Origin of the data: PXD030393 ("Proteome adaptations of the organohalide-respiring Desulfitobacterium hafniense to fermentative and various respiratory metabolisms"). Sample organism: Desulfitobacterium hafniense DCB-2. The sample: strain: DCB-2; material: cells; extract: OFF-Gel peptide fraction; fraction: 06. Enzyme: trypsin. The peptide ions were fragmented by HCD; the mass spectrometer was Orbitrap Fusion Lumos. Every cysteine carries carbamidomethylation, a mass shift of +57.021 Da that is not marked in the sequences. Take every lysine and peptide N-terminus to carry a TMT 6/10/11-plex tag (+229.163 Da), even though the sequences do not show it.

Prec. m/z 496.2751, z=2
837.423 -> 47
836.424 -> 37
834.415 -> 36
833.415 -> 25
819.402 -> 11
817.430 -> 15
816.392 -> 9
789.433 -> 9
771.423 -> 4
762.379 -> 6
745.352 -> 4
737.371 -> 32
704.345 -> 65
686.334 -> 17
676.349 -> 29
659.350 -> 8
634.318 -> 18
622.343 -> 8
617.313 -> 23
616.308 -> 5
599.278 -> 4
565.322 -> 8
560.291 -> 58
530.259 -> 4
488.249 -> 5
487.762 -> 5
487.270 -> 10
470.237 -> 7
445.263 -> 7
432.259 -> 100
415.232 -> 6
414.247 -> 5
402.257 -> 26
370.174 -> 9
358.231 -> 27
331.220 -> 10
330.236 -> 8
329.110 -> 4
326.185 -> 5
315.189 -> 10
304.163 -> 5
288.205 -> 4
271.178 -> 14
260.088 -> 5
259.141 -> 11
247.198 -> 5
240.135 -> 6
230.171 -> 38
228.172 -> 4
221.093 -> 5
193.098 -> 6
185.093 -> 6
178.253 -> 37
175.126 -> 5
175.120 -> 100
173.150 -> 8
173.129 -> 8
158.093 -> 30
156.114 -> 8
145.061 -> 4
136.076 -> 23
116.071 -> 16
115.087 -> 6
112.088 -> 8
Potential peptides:
1. QSDGSLR	0.95
Chemical formula: C37[13C]4H71N12[15N]O15 | Calculated monoisotopic mass: 990.5297 Da | Cleavages seen: 6 of 6 | Protein: Radical SAM domain protein (Dhaf_3141, B8G0A3) | Position in protein: 325-331 | Order not fixed by the main ion series: none
Fragment annotation: y1 = 175.12, y2 = 288.21, y4 = 432.26, y6 = 634.32, b1 = 358.23, b2 = 445.26, b3 = 560.29, b4 = 617.31, b5 = 704.35, b6 = 817.43, y1-NH3 = 158.09, y2-NH3 = 271.18, y4-H2O = 414.25, y4-NH3 = 415.23, y5-NH3 = 530.26, y6-H2O = 616.31, b5-H2O = 686.33, a1 = 330.24, a5 = 676.35, a6 = 789.43, p-H2O++ = 487.27, p-NH3++ = 487.76, int. GS = 145.06, int. SDG = 260.09, imm(R-NH3) = 112.09, whole tag = 230.17